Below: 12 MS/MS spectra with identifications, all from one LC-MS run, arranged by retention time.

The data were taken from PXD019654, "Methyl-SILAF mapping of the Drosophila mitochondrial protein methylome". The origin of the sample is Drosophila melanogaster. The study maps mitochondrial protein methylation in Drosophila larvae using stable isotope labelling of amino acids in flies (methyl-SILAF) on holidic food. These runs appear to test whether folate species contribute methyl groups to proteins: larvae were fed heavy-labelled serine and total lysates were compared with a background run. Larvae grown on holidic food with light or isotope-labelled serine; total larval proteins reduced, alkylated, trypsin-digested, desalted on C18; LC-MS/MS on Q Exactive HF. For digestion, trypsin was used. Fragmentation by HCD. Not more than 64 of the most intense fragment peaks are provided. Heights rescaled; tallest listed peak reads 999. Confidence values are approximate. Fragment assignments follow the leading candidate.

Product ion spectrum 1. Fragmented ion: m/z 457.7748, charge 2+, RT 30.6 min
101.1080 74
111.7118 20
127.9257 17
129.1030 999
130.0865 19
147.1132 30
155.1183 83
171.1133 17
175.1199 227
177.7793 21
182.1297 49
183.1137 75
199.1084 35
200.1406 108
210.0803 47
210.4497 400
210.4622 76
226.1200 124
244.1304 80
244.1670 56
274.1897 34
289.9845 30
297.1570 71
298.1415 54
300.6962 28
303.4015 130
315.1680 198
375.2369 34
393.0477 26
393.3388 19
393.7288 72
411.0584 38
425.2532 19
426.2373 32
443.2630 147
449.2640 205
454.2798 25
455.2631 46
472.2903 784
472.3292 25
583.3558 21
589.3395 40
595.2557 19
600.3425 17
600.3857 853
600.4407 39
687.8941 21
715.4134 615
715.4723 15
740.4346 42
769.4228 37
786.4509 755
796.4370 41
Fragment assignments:
101.1080: a1
171.1133: internal PT-CO
175.1199: y1
182.1297: b2-H2O
183.1137: b2-NH3
199.1084: internal PT
200.1406: b2
244.1304: internal DK
274.1897: y2
297.1570: b3-H2O
298.1415: b3-NH3
300.6962: y5++
315.1680: b3
375.2369: y3
393.7288: y7++
425.2532: b4-H2O
426.2373: b4-NH3
443.2630: b4
449.2640: precursor-NH3++
454.2798: y4-H2O
455.2631: y4-NH3
472.2903: y4
583.3558: y5-NH3
600.3857: y5
715.4134: y6
740.4346: b7
769.4228: y7-NH3
786.4509: y7
Best match: KADKPTVR, almost certain
Modified residues: none
Precursor mass error: +0.6 ppm
Share of listed intensity explained: 67%
From protein: NADH dehydrogenase [ubiquinone] iron-sulfur protein 3, mitochondrial (ND-30, Q9VZU4)
Neutral mass: 913.535 Da

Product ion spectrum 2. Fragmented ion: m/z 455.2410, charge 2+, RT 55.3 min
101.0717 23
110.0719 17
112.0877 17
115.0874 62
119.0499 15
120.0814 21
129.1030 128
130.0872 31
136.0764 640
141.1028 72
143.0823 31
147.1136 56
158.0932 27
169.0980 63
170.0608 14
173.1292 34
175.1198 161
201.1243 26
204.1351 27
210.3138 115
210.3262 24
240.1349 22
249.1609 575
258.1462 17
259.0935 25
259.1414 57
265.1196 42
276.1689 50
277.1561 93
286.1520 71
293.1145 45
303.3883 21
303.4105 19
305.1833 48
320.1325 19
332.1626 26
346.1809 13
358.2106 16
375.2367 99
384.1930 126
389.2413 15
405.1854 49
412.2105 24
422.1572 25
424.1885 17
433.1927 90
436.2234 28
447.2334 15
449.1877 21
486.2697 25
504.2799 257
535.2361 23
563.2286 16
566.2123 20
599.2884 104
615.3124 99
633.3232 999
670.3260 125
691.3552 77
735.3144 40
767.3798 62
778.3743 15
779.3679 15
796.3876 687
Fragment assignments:
112.0877: immonium R-NH3
136.0764: immonium Y
158.0932: y1-NH3
173.1292: internal VT-CO
175.1198: y1
201.1243: internal VT
249.1609: a2
259.0935: internal EE
265.1196: internal YE-CO
276.1689: y2
277.1561: b2
293.1145: internal YE
358.2106: y3-NH3
375.2367: y3
422.1572: internal YEE
486.2697: y4-H2O
504.2799: y4
615.3124: y5-H2O
633.3232: y5
778.3743: y6-H2O
779.3679: y6-NH3
796.3876: y6
Best match: IYEEVTR, almost certain
Modified residues: none
Precursor mass error: +7.8 ppm
Share of listed intensity explained: 68%
Neutral mass: 908.467 Da
Apparently also in the isolation window: AAPAYMTGK/2 at m/z 455.23, with b2 143.0823, y1 147.1136, y2 204.1351, b3 240.1349, y3 305.1833, y4 436.2234, y5 599.2884, y6 670.3260, y7 767.3798

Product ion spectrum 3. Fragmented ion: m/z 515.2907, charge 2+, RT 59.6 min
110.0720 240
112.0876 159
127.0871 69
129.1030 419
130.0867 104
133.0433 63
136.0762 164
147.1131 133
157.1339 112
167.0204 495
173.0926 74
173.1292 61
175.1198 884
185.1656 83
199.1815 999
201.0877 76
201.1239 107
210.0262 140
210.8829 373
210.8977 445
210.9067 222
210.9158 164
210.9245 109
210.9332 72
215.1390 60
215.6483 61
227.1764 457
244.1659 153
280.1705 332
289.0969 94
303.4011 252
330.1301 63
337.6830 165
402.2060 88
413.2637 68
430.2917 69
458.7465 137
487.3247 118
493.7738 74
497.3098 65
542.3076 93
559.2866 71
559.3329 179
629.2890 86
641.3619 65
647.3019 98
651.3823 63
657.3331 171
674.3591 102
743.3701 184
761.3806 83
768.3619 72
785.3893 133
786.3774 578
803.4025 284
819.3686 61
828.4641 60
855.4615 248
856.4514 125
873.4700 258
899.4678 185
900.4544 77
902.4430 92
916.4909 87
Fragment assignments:
112.0876: immonium R-NH3
175.1198: y1
199.1815: a2
227.1764: b2
280.1705: y4++
337.6830: y5++
402.2060: y6++
413.2637: y3-NH3
430.2917: y3
458.7465: y7++
542.3076: y4-NH3
559.3329: y4
657.3331: y5-NH3
674.3591: y5
785.3893: y6-H2O
786.3774: y6-NH3
803.4025: y6
855.4615: b7
899.4678: y7-NH3
916.4909: y7
Best match: LLEDEVRR, almost certain
Modified residues: none
Precursor mass error: +5.2 ppm
Share of listed intensity explained: 47%
From protein: NADH dehydrogenase [ubiquinone] 1 beta subcomplex subunit 5, mitochondrial (ND-SGDH, Q9VTU2)
Neutral mass: 1028.567 Da

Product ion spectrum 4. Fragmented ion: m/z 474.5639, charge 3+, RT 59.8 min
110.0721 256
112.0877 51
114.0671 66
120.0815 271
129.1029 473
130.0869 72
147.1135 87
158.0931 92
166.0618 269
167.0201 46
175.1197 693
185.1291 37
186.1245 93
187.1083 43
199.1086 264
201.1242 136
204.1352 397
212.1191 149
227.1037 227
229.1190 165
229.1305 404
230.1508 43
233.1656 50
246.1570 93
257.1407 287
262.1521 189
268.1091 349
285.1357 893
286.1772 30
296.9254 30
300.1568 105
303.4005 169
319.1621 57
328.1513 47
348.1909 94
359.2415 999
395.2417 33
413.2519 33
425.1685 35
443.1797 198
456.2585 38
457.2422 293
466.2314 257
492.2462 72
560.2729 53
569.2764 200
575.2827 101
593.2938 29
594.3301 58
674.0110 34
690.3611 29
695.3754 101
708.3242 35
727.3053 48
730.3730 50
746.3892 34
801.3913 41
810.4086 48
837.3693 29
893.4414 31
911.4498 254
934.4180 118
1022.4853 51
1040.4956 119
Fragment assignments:
110.0721: immonium H
120.0815: immonium F
129.1029: y1-H2O
130.0869: y1-NH3
147.1135: y1
186.1245: y2-H2O
187.1083: y2-NH3
204.1352: y2
257.1407: a2
285.1357: b2
319.1621: y3
328.1513: internal PET
348.1909: y6++
443.1797: internal PETD
466.2314: y4
492.2462: internal DTKF
560.2729: y10-H2O++
569.2764: y10++
594.3301: y5
695.3754: y6
727.3053: b6
810.4086: y7
893.4414: y8-H2O
911.4498: y8
1022.4853: y9-H2O
1040.4956: y9
Best match: FHPETDTKFDGK, almost certain
Modified residues: none
Precursor mass error: +5.3 ppm
Share of listed intensity explained: 45%
From protein: Large ribosomal subunit protein mL50 (mRpL50, Q9V3E3)
Neutral mass: 1420.670 Da

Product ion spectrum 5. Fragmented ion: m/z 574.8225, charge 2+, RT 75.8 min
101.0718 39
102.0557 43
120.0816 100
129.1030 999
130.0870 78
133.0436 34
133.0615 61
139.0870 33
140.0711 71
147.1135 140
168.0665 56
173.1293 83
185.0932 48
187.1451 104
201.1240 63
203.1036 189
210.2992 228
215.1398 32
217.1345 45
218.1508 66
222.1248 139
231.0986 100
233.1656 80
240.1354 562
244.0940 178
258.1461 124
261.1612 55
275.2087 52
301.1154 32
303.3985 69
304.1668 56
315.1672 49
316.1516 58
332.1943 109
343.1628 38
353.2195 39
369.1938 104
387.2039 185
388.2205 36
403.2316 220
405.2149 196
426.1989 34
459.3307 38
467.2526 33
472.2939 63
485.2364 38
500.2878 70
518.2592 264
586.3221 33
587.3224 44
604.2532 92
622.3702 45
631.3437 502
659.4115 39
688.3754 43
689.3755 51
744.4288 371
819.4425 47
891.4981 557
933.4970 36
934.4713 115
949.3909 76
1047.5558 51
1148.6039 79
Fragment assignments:
102.0557: a1
120.0816: immonium F
129.1030: y1-H2O
130.0870: y1-NH3
147.1135: y1
201.1240: y2-NH3
218.1508: y2
233.1656: internal FI-CO
240.1354: b2-H2O
258.1461: b2
261.1612: internal FI
301.1154: internal DAN
315.1672: y3-NH3
332.1943: y3
387.2039: b3-H2O
403.2316: y4
405.2149: b3
500.2878: b4-H2O
518.2592: y5
631.3437: y6
744.4288: y7
891.4981: y8
Best match: EKFILDANAK, almost certain
Modified residues: none
Precursor mass error: +5.8 ppm
Share of listed intensity explained: 63%
From protein: Delta-1-pyrroline-5-carboxylate synthase (P5CS, Q9VNW6)
Neutral mass: 1147.630 Da

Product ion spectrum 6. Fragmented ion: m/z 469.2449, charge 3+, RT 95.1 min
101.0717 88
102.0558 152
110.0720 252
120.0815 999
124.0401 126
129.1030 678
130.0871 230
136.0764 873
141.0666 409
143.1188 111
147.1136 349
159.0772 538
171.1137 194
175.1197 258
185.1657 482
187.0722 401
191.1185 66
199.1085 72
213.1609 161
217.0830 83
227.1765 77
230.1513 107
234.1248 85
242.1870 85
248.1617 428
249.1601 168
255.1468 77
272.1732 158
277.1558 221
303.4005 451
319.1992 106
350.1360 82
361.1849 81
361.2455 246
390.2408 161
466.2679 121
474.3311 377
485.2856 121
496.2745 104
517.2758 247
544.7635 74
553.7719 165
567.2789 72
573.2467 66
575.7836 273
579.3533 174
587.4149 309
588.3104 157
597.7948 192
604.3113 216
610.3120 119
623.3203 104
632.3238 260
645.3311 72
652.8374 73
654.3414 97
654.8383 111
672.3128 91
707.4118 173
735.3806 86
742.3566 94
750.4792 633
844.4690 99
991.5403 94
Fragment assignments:
101.0717: immonium Q
102.0558: immonium E
110.0720: immonium H
120.0815: immonium F
129.1030: y1-H2O
130.0871: y1-NH3
147.1136: y1
171.1137: a2
199.1085: b2
230.1513: y2-H2O
248.1617: y2
319.1992: y3
466.2679: y4
496.2745: y8++
579.3533: y5
604.3113: y10++
652.8374: y11++
707.4118: y6
844.4690: y7
991.5403: y8
Best match: TPSEFHQLFATK, almost certain
Modified residues: none
Precursor mass error: +6.5 ppm
Share of listed intensity explained: 34%
Neutral mass: 1404.713 Da
Apparently also in the isolation window: GEYLLLTK/2 at m/z 468.78, with b2 187.0722, b3 350.1360, y3 361.2455, y4 474.3311, y5 587.4149, y6 750.4792

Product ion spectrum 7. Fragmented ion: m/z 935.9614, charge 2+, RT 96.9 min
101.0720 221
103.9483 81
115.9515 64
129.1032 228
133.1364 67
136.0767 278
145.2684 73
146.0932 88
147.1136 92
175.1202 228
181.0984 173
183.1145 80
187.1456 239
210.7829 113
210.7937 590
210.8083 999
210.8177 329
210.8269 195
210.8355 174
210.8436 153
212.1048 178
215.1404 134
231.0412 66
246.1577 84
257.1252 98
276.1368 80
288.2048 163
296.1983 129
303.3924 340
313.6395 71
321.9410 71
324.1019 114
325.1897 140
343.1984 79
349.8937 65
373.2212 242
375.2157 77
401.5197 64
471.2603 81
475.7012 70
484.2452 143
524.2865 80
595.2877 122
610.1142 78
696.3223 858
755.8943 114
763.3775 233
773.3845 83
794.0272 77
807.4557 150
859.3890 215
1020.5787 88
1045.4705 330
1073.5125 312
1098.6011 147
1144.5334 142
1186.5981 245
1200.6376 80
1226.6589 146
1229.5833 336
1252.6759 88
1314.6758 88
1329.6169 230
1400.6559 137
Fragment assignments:
101.0720: immonium Q
129.1032: y1-H2O
136.0767: immonium Y
147.1136: y1
187.1456: a2
215.1404: b2
257.1252: internal QAG
325.1897: b3-H2O
343.1984: b3
471.2603: b4
484.2452: y4
524.2865: b5-H2O
696.3223: y6
859.3890: y7
1045.4705: y8
1144.5334: y9
1329.6169: y11
1400.6559: y12
Best match: TLQQAGQVWYPDSSYK, almost certain
Modified residues: none
Precursor mass error: +9.9 ppm
Share of listed intensity explained: 33%
From protein: Acetyl-CoA carboxylase, isoform A (Acc, A1Z784)
Neutral mass: 1869.908 Da

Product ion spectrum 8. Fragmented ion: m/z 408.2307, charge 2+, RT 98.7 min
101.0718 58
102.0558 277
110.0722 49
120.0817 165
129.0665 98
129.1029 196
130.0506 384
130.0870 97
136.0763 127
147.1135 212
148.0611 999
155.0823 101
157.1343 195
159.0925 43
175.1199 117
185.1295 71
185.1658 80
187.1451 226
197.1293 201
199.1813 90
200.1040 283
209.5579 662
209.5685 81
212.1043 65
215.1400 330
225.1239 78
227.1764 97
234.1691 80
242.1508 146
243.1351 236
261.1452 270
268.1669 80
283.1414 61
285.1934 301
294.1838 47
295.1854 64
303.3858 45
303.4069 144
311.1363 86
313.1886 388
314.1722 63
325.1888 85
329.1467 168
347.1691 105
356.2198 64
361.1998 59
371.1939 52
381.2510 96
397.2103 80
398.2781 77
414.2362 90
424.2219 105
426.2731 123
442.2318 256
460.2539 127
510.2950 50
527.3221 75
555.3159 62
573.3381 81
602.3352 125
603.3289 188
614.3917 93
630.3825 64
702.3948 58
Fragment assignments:
101.0718: a2
102.0558: immonium E
129.0665: b2
130.0506: y1-H2O
148.0611: y1
200.1040: b3
242.1508: internal GAI
243.1351: y2-H2O
261.1452: y2
285.1934: a4
313.1886: b4
356.2198: internal IIE
398.2781: a5
426.2731: b5
527.3221: a6
555.3159: b6
Best match: AGAIIEIE, almost certain
Modified residues: none
Precursor mass error: +3.9 ppm
Share of listed intensity explained: 40%
From protein: GM03767p (mRpL12, Q9VSR5)
Neutral mass: 814.447 Da

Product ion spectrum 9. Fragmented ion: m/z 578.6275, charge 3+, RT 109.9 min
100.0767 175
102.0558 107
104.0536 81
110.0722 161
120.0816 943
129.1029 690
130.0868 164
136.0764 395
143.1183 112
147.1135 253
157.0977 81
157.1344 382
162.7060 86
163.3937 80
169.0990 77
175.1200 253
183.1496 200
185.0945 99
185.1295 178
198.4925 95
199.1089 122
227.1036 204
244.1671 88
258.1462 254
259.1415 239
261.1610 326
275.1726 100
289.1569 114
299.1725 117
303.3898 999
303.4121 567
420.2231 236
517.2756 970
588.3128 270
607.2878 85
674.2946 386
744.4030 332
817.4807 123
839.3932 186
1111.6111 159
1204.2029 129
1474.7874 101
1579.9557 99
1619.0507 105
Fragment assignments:
102.0558: immonium E
120.0816: immonium F
157.1344: a2
175.1200: y1
185.1295: b2
259.1415: y5++
299.1725: b3
420.2231: y4
517.2756: y5
588.3128: y6
744.4030: y8
Best match: AINPENGFFGVAPGTSR, highly likely
Modified residues: none
Precursor mass error: +4.3 ppm
Share of listed intensity explained: 37%
From protein: Phosphoenolpyruvate carboxykinase [GTP] (Pepck2, Q7JXB5)
Neutral mass: 1732.861 Da

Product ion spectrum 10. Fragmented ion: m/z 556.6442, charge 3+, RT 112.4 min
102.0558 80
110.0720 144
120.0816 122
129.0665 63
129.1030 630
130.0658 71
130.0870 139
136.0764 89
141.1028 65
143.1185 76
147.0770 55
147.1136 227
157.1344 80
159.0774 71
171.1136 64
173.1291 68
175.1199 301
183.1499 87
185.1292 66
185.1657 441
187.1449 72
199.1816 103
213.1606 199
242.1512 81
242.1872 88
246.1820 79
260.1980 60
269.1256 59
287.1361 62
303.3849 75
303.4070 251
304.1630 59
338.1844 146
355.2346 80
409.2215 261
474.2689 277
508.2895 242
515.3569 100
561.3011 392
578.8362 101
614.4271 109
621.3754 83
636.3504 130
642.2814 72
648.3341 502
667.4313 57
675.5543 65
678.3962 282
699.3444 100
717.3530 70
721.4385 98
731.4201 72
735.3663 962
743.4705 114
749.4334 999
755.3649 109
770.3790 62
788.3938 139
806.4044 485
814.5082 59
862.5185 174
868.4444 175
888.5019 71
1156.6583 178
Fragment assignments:
102.0558: immonium E
110.0720: immonium H
129.0665: internal GA
143.1185: internal AV-CO
157.1344: internal AL-CO
159.0774: internal AS
171.1136: internal AV
173.1291: a2
175.1199: y1
185.1292: internal AL
185.1657: internal VI-CO
213.1606: internal VI
242.1512: internal IGA
287.1361: y2-NH3
304.1630: y2
338.1844: b3
355.2346: internal IGAL
409.2215: b4
474.2689: y4
508.2895: b5
561.3011: y5
621.3754: b6
648.3341: y6
678.3962: b7
717.3530: y7-H2O
721.4385: a8
731.4201: b8-H2O
735.3663: y7
749.4334: b8
788.3938: y8-H2O
806.4044: y8
862.5185: b9
Best match: SLHAVIGALASSSGIER, almost certain
Modified residues: none
Precursor mass error: +6.3 ppm
Share of listed intensity explained: 65%
From protein: Large ribosomal subunit protein mL44 (mRpL44, Q7K141)
Neutral mass: 1666.911 Da

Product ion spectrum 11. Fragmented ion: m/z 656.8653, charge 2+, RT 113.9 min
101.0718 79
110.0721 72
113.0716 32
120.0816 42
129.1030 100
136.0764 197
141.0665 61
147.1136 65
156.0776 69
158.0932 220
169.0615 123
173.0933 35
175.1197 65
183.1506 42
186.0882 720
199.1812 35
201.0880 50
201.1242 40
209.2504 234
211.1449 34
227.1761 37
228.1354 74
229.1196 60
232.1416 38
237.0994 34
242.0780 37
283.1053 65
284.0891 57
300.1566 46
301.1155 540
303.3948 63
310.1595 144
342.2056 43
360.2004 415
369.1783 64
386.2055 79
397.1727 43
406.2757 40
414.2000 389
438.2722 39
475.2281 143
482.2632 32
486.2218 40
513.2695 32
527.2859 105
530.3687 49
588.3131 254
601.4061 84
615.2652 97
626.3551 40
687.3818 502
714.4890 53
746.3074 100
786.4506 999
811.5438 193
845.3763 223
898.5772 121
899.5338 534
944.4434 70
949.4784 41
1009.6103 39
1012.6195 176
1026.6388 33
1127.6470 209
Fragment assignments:
101.0718: immonium Q
158.0932: a2
169.0615: b2-NH3
175.1197: y1
186.0882: b2
199.1812: internal LI-CO
201.1242: internal DL-CO
227.1761: internal LI
229.1196: internal DL
232.1416: y2
283.1053: b3-H2O
284.0891: b3-NH3
300.1566: internal ADL
301.1155: b3
342.2056: internal DLI
360.2004: y3
386.2055: a4
397.1727: b4-NH3
414.2000: b4
475.2281: y4
527.2859: b5
588.3131: y5
626.3551: b6
687.3818: y6
786.4506: y7
899.5338: y8
1012.6195: y9
1127.6470: y10
Best match: NADLIVVLDQGR, almost certain
Modified residues: none
Precursor mass error: +1.1 ppm
Share of listed intensity explained: 69%
Neutral mass: 1311.716 Da

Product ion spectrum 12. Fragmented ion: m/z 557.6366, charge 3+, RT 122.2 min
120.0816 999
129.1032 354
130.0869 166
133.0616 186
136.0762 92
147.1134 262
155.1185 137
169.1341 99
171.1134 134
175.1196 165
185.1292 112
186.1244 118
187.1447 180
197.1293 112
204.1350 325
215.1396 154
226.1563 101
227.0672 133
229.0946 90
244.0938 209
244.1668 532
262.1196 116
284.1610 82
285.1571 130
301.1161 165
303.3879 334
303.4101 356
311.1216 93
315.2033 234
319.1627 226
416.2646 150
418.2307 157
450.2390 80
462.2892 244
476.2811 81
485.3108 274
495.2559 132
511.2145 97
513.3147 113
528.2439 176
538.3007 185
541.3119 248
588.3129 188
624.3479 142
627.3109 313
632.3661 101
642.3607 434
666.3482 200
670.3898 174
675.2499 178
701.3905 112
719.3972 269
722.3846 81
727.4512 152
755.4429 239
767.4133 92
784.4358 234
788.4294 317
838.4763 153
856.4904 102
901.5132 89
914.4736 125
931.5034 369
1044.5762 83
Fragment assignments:
120.0816: immonium F
129.1032: y1-H2O
130.0869: y1-NH3
147.1134: y1
226.1563: y2-H2O
227.0672: b2-NH3
244.0938: b2
244.1668: y2
285.1571: internal GLN
301.1161: b3
315.2033: y3
485.3108: y5
511.2145: b5-NH3
528.2439: b5
627.3109: b6
670.3898: y7
722.3846: b7-H2O
767.4133: y8-NH3
784.4358: y8
914.4736: y9-NH3
931.5034: y9
Best match: DQGLNVLFNNAGIAPK, almost certain
Modified residues: none
Precursor mass error: +5.5 ppm
Share of listed intensity explained: 42%
From protein: LD36273p (sni, Q9W3H4)
Neutral mass: 1669.888 Da